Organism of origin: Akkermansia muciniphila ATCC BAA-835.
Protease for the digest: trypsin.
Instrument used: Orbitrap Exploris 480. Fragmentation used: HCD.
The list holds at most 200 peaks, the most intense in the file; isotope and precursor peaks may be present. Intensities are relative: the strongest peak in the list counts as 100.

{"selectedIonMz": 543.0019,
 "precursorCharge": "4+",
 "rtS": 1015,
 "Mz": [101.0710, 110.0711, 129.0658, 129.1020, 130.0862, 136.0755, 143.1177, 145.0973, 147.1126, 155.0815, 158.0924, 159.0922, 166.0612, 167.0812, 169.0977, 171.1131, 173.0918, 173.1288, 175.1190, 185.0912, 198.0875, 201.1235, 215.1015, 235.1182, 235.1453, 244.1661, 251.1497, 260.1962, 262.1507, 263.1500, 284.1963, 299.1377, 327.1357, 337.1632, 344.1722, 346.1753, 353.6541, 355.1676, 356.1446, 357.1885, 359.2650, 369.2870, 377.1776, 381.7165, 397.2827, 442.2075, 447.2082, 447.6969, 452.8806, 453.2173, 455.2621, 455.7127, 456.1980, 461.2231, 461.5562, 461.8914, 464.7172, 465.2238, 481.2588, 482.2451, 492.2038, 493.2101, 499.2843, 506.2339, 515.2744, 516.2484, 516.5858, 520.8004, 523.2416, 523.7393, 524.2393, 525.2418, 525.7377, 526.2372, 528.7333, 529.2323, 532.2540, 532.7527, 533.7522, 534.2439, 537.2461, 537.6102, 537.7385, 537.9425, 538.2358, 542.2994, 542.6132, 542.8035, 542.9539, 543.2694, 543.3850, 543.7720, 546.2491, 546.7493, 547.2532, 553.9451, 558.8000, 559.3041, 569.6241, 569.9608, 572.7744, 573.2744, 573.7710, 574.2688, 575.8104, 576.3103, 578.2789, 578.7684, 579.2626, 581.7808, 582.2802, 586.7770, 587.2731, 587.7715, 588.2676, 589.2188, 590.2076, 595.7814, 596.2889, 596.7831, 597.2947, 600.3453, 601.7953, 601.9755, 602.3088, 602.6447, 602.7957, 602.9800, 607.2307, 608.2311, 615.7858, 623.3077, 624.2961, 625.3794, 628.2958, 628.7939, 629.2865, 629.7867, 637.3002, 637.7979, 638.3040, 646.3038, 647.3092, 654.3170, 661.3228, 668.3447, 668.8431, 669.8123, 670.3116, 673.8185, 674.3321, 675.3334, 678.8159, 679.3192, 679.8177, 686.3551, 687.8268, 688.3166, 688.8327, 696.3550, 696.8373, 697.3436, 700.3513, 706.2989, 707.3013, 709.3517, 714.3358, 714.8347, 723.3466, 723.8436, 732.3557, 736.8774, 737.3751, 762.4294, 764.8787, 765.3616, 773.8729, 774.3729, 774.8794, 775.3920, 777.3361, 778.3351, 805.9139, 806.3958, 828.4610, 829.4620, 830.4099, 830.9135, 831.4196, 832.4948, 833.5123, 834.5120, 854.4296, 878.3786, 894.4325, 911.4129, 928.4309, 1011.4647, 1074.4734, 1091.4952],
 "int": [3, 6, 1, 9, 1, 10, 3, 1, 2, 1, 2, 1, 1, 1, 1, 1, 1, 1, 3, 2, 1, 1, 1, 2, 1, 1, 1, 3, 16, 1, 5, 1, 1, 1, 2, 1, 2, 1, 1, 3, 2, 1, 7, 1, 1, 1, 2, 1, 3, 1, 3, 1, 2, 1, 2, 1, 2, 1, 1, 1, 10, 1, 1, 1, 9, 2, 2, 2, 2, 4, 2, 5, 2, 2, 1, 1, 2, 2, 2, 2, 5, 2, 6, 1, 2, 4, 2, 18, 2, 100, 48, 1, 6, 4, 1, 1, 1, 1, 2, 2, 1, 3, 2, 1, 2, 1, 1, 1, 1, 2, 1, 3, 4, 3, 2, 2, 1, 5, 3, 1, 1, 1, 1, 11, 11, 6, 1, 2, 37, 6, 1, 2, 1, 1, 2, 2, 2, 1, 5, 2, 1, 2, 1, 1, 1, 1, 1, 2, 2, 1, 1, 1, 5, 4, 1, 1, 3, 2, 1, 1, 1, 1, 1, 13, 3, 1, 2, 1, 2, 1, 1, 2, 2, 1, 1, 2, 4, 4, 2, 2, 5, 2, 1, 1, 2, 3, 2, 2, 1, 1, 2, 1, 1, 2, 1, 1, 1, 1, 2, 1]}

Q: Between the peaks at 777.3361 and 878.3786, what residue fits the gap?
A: Between the peaks lies a gap of 101.0425, matching threonine (T), for which the residue mass is 101.0477.

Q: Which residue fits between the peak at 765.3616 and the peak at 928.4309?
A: The match is tyrosine (Y): gap 163.0693, residue mass 163.0633.

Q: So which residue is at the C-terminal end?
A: R, arginine.

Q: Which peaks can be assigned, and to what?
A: 175.1190 y1 | 262.1507 y2 | 377.1776 y3 | 492.2038 y4 | 607.2307 y5 | 706.2989 y6 | 353.6541 y6 2+ | 777.3361 y7 | 878.3786 y8 | 337.1632 b3 | 637.3002 b6 | 765.3616 b7 | 928.4309 b8 | 464.7172 b8 2+ | 1091.4952 b9 | 546.2491 b9 2+ | 595.7814 b10 2+ | 646.3038 b11 2+ | 696.8373 b12 2+ | 732.3557 b13 2+ | 158.0924 y1-NH3 | 589.2188 y5-H2O | 590.2076 y5-NH3 | 455.7127 b8-H2O 2+ | 456.1980 b8-NH3 2+ | 1074.4734 b9-NH3 | 537.2461 b9-H2O 2+ | 537.7385 b9-NH3 2+ | 586.7770 b10-H2O 2+ | 587.2731 b10-NH3 2+ | 687.8268 b12-H2O 2+ | 688.3166 b12-NH3 2+ | 723.3466 b13-H2O 2+ | 101.0710 a1 | 143.1177 internal-AV-CO | 145.0973 internal-TA-CO | 155.0815 internal-TA-H2O | 171.1131 internal-AV | 173.0918 internal-TA | 173.1288 internal-VT-CO | 201.1235 internal-VT | 215.1015 internal-VD | 299.1377 internal-YY-CO | 327.1357 internal-YY | 110.0711 imm. H | 136.0755 imm. Y | 493.2101 y4 isotope | 538.2358 b9-NH3 2+ isotope | 546.7493 b9 2+ isotope | 547.2532 b9 2+ 2nd isotope | 587.7715 b10-NH3 2+ isotope | 588.2676 b10-NH3 2+ 2nd isotope | 608.2311 y5 isotope | 638.3040 b6 isotope | 697.3436 b12 2+ isotope | 707.3013 y6 isotope | 723.8436 b13-H2O 2+ isotope | 778.3351 y7 isotope

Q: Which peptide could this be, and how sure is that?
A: QAHKDGQYYVTTAVDDDSR
Certainty: 99%

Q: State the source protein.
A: Prepilin-type N-terminal cleavage/methylation domain-containing protein (Amuc_0745, B2UQ46), residues 81 to 99.

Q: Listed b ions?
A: b3, b6, b7, b8, b9, b10, b11, b12 and b13.